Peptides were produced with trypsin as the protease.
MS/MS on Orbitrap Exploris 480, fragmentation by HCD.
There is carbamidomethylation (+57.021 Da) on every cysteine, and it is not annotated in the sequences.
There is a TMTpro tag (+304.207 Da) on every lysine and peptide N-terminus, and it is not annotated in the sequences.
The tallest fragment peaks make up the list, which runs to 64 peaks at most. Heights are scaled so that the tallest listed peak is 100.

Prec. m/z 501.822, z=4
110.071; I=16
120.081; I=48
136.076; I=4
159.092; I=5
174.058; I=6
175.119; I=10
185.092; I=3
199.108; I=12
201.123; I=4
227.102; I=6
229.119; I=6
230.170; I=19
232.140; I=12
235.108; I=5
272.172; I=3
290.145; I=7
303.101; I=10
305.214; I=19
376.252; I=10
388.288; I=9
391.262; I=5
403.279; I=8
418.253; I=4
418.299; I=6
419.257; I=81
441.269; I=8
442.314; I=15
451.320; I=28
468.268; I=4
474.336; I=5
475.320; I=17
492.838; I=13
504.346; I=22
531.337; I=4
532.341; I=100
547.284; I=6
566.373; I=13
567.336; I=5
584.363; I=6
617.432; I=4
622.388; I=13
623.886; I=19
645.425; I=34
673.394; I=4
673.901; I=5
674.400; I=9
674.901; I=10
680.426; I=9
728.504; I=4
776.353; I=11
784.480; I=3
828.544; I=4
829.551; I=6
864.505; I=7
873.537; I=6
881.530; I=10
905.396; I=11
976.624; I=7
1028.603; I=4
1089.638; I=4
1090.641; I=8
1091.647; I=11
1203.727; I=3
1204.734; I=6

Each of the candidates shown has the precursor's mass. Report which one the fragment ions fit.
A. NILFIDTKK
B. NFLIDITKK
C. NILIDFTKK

C fits best. Matching the b and y ions to the spectrum gives 7 for A, 4 for B and 10 for C.

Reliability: almost certain, 99%
Labelled peaks: 451.320 = y1+; 442.314 = y2++; 492.838 = y3++; 566.373 = y4++; 623.886 = y5++; 680.426 = y6++; 419.257 = b1+; 532.341 = b2+; 645.425 = b3+; 873.537 = b5+; 391.262 = a1+; 504.346 = a2+; 617.432 = a3+; 201.123 = int ID-CO; 229.119 = int ID; 120.081 = imm. F; 305.214 = intact tag